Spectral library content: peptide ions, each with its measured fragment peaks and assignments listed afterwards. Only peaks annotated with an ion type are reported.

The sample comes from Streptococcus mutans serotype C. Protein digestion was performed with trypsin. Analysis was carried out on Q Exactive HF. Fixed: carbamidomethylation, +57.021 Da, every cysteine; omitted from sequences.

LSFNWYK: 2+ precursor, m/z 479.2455
- 84.081 | 5 "Imm-K-NH3"
- 86.097 | 100 "Imm-L/I"
- 87.056 | 5 "Imm-N"
- 120.081 | 51 "Imm-F"
- 129.102 | 8 "y1-H2O"
- 136.076 | 4 "Imm-Y"
- 147.112 | 6 "y1"
- 159.092 | 6 "Imm-W"
- 173.128 | 14 "a2"
- 201.123 | 7 "b2"
- 262.118 | 6 "int FN"
- 310.176 | 9 "y2"
- 349.148 | 6 "int SFN"
- 448.198 | 4 "int FNW"
- 496.248 | 12 "y3"
- 610.297 | 6 "y4"
- 757.367 | 7 "y5"
- 844.400 | 11 "y6"
Conf.: 99%

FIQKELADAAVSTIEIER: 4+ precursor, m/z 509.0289
- 175.118 | 68 "y1"
- 233.165 | 45 "a2"
- 261.160 | 12 "b2"
- 304.162 | 14 "y2"
- 417.245 | 43 "y3"
- 528.277 | 16 "y4-H2O"
- 546.288 | 100 "y4"
- 659.376 | 30 "y5"
- 760.412 | 11 "y6"
- 847.446 | 17 "y7"
- 1016.531 | 13 "b9"
- 1087.578 | 19 "b10"
Conf.: 99%

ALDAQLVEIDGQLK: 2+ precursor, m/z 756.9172
- 129.102 | 15 "y1-H2O"
- 147.113 | 12 "y1"
- 157.133 | 69 "a2"
- 159.076 | 11 "int DA-CO"
- 185.128 | 48 "b2"
- 187.071 | 23 "int DA"
- 200.103 | 21 "int AQ"
- 201.123 | 9 "int LD-CO"
- 229.118 | 20 "int LD"
- 260.196 | 16 "y2"
- 300.155 | 81 "b3"
- 301.114 | 12 "int DGQ"
- 313.186 | 12 "int AQL"
- 315.129 | 34 "int DAQ"
- 343.196 | 9 "a4"
- 371.189 | 25 "b4"
- 414.198 | 12 "int IDGQ"
- 445.276 | 60 "y4"
- 499.248 | 22 "b5"
- 560.303 | 38 "y5"
- 612.334 | 14 "b6"
- 673.387 | 37 "y6"
- 784.421 | 16 "y7-H2O"
- 802.430 | 79 "y7"
- 901.497 | 100 "y8"
- 1014.581 | 77 "y9"
- 1125.614 | 19 "y10-NH3"
- 1142.640 | 17 "y10"
- 1213.676 | 16 "y11"
- 1328.708 | 20 "y12"
Conf.: 99%

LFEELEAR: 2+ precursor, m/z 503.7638
- 84.045 | 5 "Imm-E-H2O"
- 86.097 | 100 "Imm-L/I"
- 102.055 | 7 "Imm-E"
- 120.081 | 86 "Imm-F"
- 158.092 | 4 "y1-NH3"
- 175.118 | 14 "y1"
- 229.130 | 3 "y2-NH3"
- 233.164 | 70 "a2"
- 243.134 | 3 "int EL"
- 246.155 | 28 "y2"
- 249.123 | 8 "int FE-CO"
- 259.092 | 4 "int EE"
- 261.159 | 17 "b2"
- 277.117 | 8 "int FE"
- 375.197 | 10 "y3"
- 406.159 | 3 "int FEE"
- 488.282 | 21 "y4"
- 599.312 | 4 "y5-H2O"
- 617.323 | 32 "y5"
- 728.357 | 12 "y6-H2O"
- 746.366 | 82 "y6"
- 893.434 | 23 "y7"
Conf.: 99%